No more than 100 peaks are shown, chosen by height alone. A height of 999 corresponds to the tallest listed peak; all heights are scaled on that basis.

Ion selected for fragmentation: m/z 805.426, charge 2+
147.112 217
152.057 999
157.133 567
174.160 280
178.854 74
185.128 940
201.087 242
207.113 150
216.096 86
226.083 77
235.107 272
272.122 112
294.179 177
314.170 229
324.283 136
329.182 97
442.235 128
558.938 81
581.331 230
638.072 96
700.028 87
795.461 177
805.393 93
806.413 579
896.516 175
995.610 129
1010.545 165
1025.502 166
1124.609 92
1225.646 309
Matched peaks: 147.112 (y_1+ +K); 294.179 (y_2+ +F); 581.331 (y_5+ +SSI); 795.461 (y_7+ +TL); 896.516 (y_8+ +T); 1010.545 (y_9+ +N); 1124.609 (y_10+ +N); 1225.646 (y_11+ +T); 185.128 (b_2+ +LA); 314.170 (b_3+ +E); 157.133 (a_2+); 201.087 (int. AE); 216.096 (int. TN); 272.122 (int. AEA)
Possible identities:
1) LAEATNNTTLSSIFK	99%
Theoretical neutral mass: 1608.8359 Da; Matched intensity: 52%; Bond coverage: 10 of 14; Protein: Signal recognition particle subunit SRP68 (srpa-68, Q20822); Location: 191-205; Species: Caenorhabditis elegans; Neutral mass: 1608.837 Da; Residues whose order the peaks leave open: L1-A2, T9-L10, S11-I13

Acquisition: The analysed material came from Caenorhabditis elegans. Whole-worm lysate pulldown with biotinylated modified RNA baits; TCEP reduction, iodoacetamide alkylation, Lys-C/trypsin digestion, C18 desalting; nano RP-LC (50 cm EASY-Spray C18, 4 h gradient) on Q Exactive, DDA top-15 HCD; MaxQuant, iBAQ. Experimental condition: material: whole worm lysate, RNA bait pulldown; time: gravid adult; medium: NGM plates with E. coli HB101. The proteins were cleaved with trypsin. What were the spectra measured on? Q Exactive. Fragment m/z values are singly charged equivalents where a charge could be assigned, and as recorded otherwise.